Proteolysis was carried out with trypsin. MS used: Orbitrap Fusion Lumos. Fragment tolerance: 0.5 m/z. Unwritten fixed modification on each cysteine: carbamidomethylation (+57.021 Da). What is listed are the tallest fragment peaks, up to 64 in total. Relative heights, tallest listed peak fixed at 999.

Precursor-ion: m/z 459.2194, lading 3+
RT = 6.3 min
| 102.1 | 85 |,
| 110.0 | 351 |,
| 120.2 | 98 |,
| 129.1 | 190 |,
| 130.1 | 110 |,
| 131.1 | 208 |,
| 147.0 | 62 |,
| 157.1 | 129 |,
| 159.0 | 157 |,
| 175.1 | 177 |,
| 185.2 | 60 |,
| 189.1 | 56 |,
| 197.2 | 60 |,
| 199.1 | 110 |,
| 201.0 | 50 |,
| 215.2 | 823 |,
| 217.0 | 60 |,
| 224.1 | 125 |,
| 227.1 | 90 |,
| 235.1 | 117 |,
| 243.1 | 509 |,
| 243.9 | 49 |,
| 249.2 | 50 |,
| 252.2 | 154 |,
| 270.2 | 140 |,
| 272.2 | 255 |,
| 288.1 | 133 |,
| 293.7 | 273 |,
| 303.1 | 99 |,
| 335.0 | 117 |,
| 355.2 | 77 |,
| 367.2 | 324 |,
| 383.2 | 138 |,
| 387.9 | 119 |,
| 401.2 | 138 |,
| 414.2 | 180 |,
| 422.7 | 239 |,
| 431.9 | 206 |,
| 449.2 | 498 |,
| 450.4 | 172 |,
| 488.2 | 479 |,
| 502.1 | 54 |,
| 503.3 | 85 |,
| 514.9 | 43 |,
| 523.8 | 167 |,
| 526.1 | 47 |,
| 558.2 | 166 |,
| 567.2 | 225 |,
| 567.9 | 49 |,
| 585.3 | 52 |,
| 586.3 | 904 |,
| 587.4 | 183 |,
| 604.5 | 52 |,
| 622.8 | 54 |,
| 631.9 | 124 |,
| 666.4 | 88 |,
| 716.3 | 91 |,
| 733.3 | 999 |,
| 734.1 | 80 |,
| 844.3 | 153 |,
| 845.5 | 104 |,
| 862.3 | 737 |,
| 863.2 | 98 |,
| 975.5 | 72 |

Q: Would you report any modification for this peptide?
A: None.

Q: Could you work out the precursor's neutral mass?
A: 1374.636 Da, found by subtracting 1.00728 from the m/z and multiplying the difference by 3.

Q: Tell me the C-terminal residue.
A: Arginine, R.

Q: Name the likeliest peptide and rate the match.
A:
- IESALEFHNCR, almost certain

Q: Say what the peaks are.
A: 110.0 is H immonium | 120.2 is F immonium | 157.1 is y1-H2O+ | 175.1 is y1+ | 215.2 is a2+ | 243.1 is b2+ | 288.1 is y6+++ | 293.7 is y4++ | 335.0 is y2+ | 367.2 is y5++ | 383.2 is b4-H2O+ | 401.2 is b4+ | 422.7 is y6-H2O++ | 431.9 is y6++ | 449.2 is y3+ | 450.4 is y3+ 13C | 488.2 is y7++ | 514.9 is y8-H2O++ | 523.8 is y8++ | 558.2 is y9-H2O++ | 567.2 is y9++ | 586.3 is y4+ | 587.4 is y4+ 13C | 622.8 is y10-H2O++ | 631.9 is y10++ | 733.3 is y5+ | 844.3 is y6-H2O+ | 845.5 is y6-H2O+ 13C | 862.3 is y6+ | 863.2 is y6+ 13C | 975.5 is y7+

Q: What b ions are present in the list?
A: b2 and b4.

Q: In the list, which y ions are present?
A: y1, y2, y3, y4, y5, y6, y7, y8, y9 and y10.

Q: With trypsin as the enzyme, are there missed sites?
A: No, none.